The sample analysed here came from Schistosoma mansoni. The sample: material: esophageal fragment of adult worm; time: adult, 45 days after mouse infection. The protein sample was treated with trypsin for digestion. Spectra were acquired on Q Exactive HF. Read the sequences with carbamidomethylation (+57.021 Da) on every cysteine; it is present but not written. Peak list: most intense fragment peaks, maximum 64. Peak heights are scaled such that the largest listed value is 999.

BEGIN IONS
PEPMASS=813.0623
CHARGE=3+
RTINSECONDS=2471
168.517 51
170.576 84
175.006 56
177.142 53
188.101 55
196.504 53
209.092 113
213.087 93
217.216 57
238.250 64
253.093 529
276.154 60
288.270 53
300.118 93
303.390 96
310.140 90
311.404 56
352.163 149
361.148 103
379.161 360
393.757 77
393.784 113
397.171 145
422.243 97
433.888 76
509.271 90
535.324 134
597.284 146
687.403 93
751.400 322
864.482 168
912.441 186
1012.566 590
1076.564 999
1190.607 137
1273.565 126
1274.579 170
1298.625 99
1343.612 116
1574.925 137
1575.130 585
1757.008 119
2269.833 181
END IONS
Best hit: QPTSLSSTQSETNPDLSELM[Oxidation]KK
Chance of being right: 90%
Lower-ranked matches: none
Mods: oxidation on M20
Chemical formula: C100H169N27O41S
Error: -1.6 ppm
Source protein: Putative arf gtpase-activating protein (A0A3Q0KTV1)
Position in protein: 425-446
Neutral mass: 2436.165 Da
Order not shown by the fragments: Q1-S6, S7-T12, P14-D15, S17-E18, M20-K22
Fragment ions:
m/z 209.092: b2-17
m/z 310.140: b3-17
m/z 397.171: b4-17
m/z 422.243: y3
m/z 509.271: b5-18
m/z 535.324: y4
m/z 597.284: b6-17
m/z 687.403: y6-64
m/z 751.400: y6
m/z 864.482: y7
m/z 912.441: y16^2+
m/z 1012.566: y9-64
m/z 1076.564: y9
m/z 1190.607: y10
m/z 1343.612: b13-18